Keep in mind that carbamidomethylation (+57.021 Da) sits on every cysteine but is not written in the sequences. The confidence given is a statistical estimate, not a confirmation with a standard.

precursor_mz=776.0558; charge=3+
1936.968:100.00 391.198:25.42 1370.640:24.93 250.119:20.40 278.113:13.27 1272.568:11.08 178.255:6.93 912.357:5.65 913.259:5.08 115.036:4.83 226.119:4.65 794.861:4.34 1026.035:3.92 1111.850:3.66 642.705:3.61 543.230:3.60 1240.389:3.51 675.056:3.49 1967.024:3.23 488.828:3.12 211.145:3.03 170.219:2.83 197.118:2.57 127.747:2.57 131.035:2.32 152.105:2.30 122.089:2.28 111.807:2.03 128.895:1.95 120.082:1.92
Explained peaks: y3^2 +HER(+10) at 226.119 | y7 at 912.357 | y11 at 1370.640 | b2 +NY at 278.113 | b3 +L at 391.198 | a2 at 250.119 | immonium F at 120.082
Candidate sequences: {"NYLPAINGIVFLVDCADHER(+10)": 0.85}
Mods: a heavy SILAC label on R20
Formula: C97[13C]6H158N24[15N]4O31S
Bond coverage: 5 of 19
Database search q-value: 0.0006
Source protein: Small COPII coat GTPase SAR1B (SAR1B, Q9Y6B6)
Neutral mass: 2325.146 Da
Order not shown by the fragments: N1-Y2, P4-I9, V10-V13, D14-D17, H18-R20

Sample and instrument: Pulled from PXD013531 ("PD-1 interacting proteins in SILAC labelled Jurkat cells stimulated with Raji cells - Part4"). Species: Homo sapiens. Recorded for this sample: strain: Jurkat T cells with heavy-labelled Raji B cells; material: PD-1-OST affinity-purified complexes from cell lysate; extract: Strep-Tactin affinity purification. Digest: trypsin. Data acquired on Orbitrap Fusion Lumos. Fragment m/z values are singly charged equivalents where a charge could be assigned, and as recorded otherwise.